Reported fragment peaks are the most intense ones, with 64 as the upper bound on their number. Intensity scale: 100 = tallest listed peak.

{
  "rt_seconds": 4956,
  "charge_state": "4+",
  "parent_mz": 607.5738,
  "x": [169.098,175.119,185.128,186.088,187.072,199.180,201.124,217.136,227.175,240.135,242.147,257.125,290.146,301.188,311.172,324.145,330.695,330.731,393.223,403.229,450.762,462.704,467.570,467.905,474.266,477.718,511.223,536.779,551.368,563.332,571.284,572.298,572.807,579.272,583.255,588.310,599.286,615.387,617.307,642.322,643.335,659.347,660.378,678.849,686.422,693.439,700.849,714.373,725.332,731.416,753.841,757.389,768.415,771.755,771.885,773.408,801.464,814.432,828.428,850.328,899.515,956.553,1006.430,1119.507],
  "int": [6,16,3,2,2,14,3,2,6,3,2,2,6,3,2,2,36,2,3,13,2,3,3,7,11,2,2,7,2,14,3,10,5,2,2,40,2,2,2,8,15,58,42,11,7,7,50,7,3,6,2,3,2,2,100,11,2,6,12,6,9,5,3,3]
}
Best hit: AAPAILRPHDGDAAADILANALDR, almost certain, 99%
Modified residues: none; Molecular formula: C104H171N33O34; Monoisotopic mass: 2426.2666 Da; Precursor mass error: -0.2 ppm; Share of listed intensity explained: 56%; Backbone bonds with an ion: 14 of 23; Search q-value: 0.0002; From protein: DNA primase (dnaG, A1B9E5); Taxon: Paracoccus denitrificans; Precursor neutral mass: 2426.266 Da; Stretches of unproven order: A1-P3, I5-R7, P8-A13
Labelled peaks: AP internal = 169.098, y1 = 175.119, AI internal = 185.128, AN internal = 186.088, DA internal = 187.072, IL-CO internal = 199.180, IL internal = 227.175, b3 = 240.135, ANA internal = 257.125, y2 = 290.146, b4 = 311.172, y3 = 403.229, y4 = 474.266, PAILR internal = 551.368, y5-NH3 = 571.284, y5 = 588.310, y6-NH3 = 642.322, b13 2+ = 643.335, y6 = 659.347, b14 2+ = 678.849, b7 = 693.439, b15 2+ = 714.373, b16 2+ = 771.885, b17 2+ = 828.428

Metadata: Biological source: Paracoccus denitrificans SD1. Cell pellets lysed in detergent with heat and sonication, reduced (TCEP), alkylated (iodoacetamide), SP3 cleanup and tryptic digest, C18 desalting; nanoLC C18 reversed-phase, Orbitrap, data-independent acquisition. Conditions of this sample: material: cells. Enzymatic digestion was performed using trypsin. Measured on Orbitrap Exploris 480 (HCD).